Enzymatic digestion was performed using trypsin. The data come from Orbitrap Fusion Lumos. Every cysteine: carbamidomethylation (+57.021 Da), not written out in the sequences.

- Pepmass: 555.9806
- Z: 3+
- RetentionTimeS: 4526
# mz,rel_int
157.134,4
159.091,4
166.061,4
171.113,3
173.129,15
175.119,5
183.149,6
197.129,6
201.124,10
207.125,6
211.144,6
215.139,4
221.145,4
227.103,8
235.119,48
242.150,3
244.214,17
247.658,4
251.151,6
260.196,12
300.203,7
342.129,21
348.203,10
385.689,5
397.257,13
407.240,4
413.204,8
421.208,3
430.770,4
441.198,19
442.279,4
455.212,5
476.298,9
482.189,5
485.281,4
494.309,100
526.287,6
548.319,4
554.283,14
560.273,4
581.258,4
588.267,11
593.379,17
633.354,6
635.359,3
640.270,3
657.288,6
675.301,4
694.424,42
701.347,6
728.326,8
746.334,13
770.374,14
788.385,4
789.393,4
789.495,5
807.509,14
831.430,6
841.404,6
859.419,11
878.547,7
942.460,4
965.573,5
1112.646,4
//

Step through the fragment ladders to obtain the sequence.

Precursor at m/z 555.9806 and 3+, hence neutral mass 1664.920 Da.

Beginning at water plus a proton (19.018), read the y ions from the C-terminus:
y2 260.196: +241.178 = a gap that could be K + L/I
y3 397.257: +137.061 = H
y4 494.309: +97.052 = P
y5 593.379: +99.070 = V
y6 694.424: +101.045 = T
y7 807.509: +113.085 = L/I
y8 878.547: +71.038 = A
y9 965.573: +87.026 = S
y10 1112.646: +147.073 = F
Beyond the last y ion, up to the whole peptide (MH+): 553.28 = an unassigned stretch

b ladder (N-terminus first), start = proton (1.007):
b2 211.144: +210.137 = a gap that could be L/I + P
b4 455.212: +244.068 = a gap that could be D + E
b5 554.283: +99.071 = V
b6 701.347: +147.064 = F
b7 788.385: +87.038 = S
b8 859.419: +71.034 = A

Result: [210.137 Da][244.068 Da]VFSALTVPH[241.178 Da], incomplete where a mass is shown. Any L could be I.

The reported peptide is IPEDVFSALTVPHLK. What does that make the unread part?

210.137 = IP (calculated 210.137)
244.068 = ED (calculated 244.070)
241.178 = LK (calculated 241.179)
Calculated mass 1664.914 Da; observed 1664.920 Da.

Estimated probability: 0.99
Identified fragments:
m/z 173.129: int. TV-28
m/z 183.149: a2
m/z 197.129: int. VP
m/z 201.124: int. TV
m/z 207.125: int. PH-28
m/z 211.144: b2
m/z 215.139: int. LT
m/z 227.103: int. PE
m/z 235.119: int. PH
m/z 247.658: y4(2+)
m/z 251.151: int. HL
m/z 260.196: y2
m/z 342.129: int. PED
m/z 348.203: int. PHL
m/z 397.257: y3
m/z 430.770: y8-18(2+)
m/z 441.198: int. PEDV
m/z 455.212: b4
m/z 476.298: y4-18
m/z 494.309: y4
m/z 526.287: a5
m/z 548.319: y10-17(2+)
m/z 554.283: b5
m/z 588.267: int. PEDVF
m/z 593.379: y5
m/z 675.301: int. PEDVFS
m/z 694.424: y6
m/z 701.347: b6
m/z 770.374: b7-18
m/z 788.385: b7
m/z 789.495: y7-18
m/z 807.509: y7
m/z 831.430: a8
m/z 841.404: b8-18
m/z 859.419: b8
m/z 878.547: y8
m/z 965.573: y9
m/z 1112.646: y10